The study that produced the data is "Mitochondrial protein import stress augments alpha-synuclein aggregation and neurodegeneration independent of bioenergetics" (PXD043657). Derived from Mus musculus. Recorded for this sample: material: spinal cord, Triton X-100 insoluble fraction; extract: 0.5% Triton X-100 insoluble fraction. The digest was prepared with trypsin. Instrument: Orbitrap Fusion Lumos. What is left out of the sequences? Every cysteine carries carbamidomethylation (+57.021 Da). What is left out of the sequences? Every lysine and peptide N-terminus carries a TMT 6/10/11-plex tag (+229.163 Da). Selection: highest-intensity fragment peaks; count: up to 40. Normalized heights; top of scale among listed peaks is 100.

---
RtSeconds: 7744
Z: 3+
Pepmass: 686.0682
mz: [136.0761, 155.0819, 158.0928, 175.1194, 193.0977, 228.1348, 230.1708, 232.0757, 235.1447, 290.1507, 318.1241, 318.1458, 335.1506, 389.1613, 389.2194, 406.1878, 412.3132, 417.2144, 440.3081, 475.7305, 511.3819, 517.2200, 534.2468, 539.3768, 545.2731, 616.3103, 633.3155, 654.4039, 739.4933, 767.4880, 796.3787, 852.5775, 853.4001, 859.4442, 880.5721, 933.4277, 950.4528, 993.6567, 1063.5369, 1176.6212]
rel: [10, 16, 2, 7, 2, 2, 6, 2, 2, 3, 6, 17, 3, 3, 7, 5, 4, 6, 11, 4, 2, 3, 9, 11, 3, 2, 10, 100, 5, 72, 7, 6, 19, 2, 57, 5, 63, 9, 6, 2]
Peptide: no reliable match